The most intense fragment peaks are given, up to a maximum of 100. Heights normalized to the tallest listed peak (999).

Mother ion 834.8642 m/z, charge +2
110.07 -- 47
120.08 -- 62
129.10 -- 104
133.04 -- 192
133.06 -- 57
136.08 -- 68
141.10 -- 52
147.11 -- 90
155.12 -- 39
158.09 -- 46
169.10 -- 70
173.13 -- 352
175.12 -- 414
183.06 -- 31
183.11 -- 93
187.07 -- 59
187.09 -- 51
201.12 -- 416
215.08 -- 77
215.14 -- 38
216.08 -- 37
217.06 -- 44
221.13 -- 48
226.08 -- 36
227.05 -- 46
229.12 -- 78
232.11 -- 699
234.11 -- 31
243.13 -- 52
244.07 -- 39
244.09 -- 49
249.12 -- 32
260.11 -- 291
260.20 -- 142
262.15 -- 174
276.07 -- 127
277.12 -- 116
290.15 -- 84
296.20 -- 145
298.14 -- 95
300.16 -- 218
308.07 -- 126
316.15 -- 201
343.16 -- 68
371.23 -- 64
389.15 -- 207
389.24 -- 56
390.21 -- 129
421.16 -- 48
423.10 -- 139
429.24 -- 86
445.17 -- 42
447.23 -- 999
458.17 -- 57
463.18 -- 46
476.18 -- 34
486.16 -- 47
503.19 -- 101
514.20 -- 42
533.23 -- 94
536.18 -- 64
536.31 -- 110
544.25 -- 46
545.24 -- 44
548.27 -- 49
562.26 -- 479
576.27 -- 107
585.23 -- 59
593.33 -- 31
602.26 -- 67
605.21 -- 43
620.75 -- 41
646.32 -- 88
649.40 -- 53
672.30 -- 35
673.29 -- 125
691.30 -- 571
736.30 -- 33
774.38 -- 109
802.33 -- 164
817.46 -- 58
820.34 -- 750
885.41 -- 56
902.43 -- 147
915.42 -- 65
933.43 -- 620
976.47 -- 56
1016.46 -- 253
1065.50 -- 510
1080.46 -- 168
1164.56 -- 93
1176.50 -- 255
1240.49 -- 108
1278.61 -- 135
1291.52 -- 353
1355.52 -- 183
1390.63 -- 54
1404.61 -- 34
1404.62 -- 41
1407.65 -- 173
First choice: LSLDC[+57.0215]M[+15.9949]LEEN[+0.9840]GQSR (firm, 99%)
Chemical formula: C65H109N19O28S2
Monoisotopic mass: 1667.7131 Da
Precursor error: +0.5 ppm
Matched intensity: 61%
From protein: SFRICE_010949 (LOC118282395, A0A2H1V995)
Location: 123-136
Observed mass: 1667.714 Da
Residues whose order the peaks leave open: L1-S2
What each peak is: 175.12 = y1 +R; 262.15 = y2 +S; 390.21 = y3 +Q; 447.23 = y4 +G; 562.26 = y5 +N[+0.9840]; 691.30 = y6 +E; 820.34 = y7 +E; 933.43 = y8 +L; 1080.46 = y9 +M[+15.9949]; 1240.49 = y10 +C[+57.0215]; 620.75 = y10^2; 1355.52 = y11 +D; 201.12 = b2 +LS; 736.30 = b6; 158.09 = y1-NH3; 544.25 = y5-H2O; 545.24 = y5-NH3; 673.29 = y6-H2O; 802.33 = y7-H2O; 915.42 = y8-H2O; 1016.46 = y9-CH4SO; 1176.50 = y10-CH4SO; 1291.52 = y11-CH4SO; 1404.61 = y12-CH4SO; 183.11 = b2-H2O; 296.20 = b3-H2O; 672.30 = b6-CH4SO; 173.13 = a2; 215.14 = int. LE-CO; 229.12 = int. LD; 243.13 = int. LE; 276.07 = int. DC[+57.0215]; 298.14 = int. SLD-H2O; 308.07 = int. C[+57.0215]M[+15.9949]; 316.15 = int. SLD; 389.15 = int. LDC[+57.0215]; 421.16 = int. C[+57.0215]M[+15.9949]L; 423.10 = int. DC[+57.0215]M[+15.9949]; 476.18 = int. SLDC[+57.0215]; 536.18 = int. LDC[+57.0215]M[+15.9949]; 133.04 = Imm-C(cam)

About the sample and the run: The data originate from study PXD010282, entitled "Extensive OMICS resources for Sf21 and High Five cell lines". The study covers Spodoptera frugiperda and Trichoplusia ni. Experimental condition: strain: Sf21; material: cells; extract: tryptic peptides, high pH reversed-phase prefractionated; method: MaxQuant Andromeda peak list, HCD FTMS. Digestion of the proteins employed trypsin. Processing: isotope clusters collapsed and converted to charge 1; other peaks left as measured.